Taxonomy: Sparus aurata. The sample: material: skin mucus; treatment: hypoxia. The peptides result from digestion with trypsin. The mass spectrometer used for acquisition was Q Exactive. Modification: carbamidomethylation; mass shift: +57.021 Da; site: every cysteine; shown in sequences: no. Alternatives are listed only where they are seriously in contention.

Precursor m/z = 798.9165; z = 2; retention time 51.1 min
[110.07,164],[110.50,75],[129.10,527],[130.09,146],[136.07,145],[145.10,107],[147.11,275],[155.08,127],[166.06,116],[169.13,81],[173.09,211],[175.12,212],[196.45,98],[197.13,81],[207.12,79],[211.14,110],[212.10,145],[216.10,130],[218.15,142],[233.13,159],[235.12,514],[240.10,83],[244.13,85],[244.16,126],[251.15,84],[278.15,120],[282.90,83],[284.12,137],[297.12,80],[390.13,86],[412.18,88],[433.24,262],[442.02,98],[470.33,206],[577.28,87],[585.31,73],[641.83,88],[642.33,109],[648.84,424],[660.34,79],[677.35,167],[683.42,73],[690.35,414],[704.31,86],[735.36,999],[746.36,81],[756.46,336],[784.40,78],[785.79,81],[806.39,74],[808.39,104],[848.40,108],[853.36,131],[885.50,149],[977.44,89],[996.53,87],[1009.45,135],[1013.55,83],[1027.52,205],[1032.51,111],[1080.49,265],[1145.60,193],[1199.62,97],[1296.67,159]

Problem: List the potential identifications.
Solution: TAAGPGEQEPLLSQAK
Confidence: 99%

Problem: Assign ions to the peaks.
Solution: 147.11 y1, 218.15 y2, 433.24 y4, 756.46 y7, 885.50 y8, 1013.55 y9, 1199.62 y11, 1296.67 y12, 648.84 y12(2+), 677.35 y13(2+), 173.09 b2, 244.13 b3, 129.10 y1-H2O, 130.09 y1-NH3, 996.53 y9-NH3, 155.08 b2-H2O, 145.10 a2, 212.10 GPG internal, 284.12 PGE internal, 412.18 PGEQ internal